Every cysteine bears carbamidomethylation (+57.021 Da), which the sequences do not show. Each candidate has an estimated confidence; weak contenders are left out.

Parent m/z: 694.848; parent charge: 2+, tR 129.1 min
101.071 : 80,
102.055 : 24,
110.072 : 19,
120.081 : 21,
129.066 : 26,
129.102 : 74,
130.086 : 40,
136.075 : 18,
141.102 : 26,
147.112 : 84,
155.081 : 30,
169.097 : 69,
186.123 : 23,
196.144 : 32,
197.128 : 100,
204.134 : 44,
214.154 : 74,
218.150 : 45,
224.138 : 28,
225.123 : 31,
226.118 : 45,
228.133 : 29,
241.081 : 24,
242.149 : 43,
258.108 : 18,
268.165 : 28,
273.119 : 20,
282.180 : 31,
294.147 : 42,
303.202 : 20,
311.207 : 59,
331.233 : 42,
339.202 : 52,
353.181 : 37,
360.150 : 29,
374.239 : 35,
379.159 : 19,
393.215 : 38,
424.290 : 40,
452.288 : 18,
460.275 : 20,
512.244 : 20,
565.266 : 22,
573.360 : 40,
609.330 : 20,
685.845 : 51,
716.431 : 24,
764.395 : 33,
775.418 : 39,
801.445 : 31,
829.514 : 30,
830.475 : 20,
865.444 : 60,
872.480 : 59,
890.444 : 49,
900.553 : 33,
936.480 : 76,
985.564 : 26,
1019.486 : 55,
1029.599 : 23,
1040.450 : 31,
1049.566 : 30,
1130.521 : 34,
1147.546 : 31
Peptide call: QLQEDSDLELAK
Confidence in the match: 0.99
Close rivals: nothing close
Modifications: none
Calculated monoisotopic mass: 1387.6831 Da
Share of listed intensity explained: 40%
Bond coverage: 9 of 11
Taxon: Danio rerio
Residues whose order the peaks leave open: Q1-L2, S6-D7
Peak identities:
101.071: a1
102.055: Imm-E
129.102: y1-H2O
130.086: y1-NH3
147.112: y1
214.154: a2
218.150: y2
224.138: b2-H2O
225.123: b2-NH3
242.149: b2
331.233: y3
353.181: b3-NH3
460.275: y4
565.266: y10-H2O++
573.360: y5
685.845: prec-H2O++
775.418: y7
890.444: y8
1019.486: y9
1040.450: b9-H2O
1130.521: y10-NH3
1147.546: y10
Another precursor seems to contribute: LGPALATGNTVVM(ox)K [z=2] - b3 268.165, y2 294.147, b4 339.202, y3 393.215, b5 452.288, y7 764.395, y8 865.444, y9 936.480, y10 1049.566

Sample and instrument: Sample origin: Danio rerio. Proteomics of whole brain homogenates from zebrafish larvae carrying the gabra1 sa43718 nonsense allele compared with wildtype siblings. Pools of nine brains per genotype with two biological replicates were analysed to find proteins with abnormal expression after loss of gabra1 function. Sample conditions: material: whole brain homogenate. The proteins were cleaved with trypsin. Analysis was carried out on Q Exactive.